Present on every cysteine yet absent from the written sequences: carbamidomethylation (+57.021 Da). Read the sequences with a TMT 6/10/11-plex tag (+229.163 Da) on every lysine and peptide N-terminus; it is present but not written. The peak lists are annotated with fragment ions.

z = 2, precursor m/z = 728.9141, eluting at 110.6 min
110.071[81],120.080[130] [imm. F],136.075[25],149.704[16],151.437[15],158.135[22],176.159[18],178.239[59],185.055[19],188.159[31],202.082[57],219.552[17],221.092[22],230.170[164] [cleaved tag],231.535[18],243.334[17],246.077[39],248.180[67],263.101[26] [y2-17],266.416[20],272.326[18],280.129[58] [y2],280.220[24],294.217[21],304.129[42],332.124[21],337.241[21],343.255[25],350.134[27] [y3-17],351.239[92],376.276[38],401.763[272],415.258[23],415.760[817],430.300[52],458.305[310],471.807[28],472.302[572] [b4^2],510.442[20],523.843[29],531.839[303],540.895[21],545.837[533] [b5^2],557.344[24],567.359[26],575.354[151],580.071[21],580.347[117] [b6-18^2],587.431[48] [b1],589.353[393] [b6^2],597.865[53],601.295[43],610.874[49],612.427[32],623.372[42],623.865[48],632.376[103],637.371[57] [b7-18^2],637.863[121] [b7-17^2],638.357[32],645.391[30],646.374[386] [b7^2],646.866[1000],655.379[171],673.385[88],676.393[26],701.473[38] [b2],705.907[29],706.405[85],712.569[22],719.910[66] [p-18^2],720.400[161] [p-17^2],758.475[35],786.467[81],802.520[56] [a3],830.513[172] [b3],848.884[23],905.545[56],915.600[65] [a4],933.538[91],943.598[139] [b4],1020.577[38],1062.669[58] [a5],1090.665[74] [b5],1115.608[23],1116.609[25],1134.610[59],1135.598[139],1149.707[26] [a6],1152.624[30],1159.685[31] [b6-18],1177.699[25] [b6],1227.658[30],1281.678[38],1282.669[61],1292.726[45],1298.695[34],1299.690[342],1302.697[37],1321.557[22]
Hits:
#1 KNELFSNF - 99%
Elemental formula: C62[13C]8H107N13[15N]2O18; Error: +0.6 ppm; Bonds covered: 7 of 7; From protein: Na(+)/H(+) exchange regulatory cofactor NHE-RF (SLC9A3R1, A0ABI8AF27); Protein's organism: Felis catus; Order taken from the database: none

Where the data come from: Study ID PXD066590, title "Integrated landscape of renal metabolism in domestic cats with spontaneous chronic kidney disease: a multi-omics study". The biological source of the sample is Felis catus. Experimental condition: material: kidney medulla. Proteolytic enzyme: trypsin. Instrument for these spectra: Orbitrap Fusion Lumos.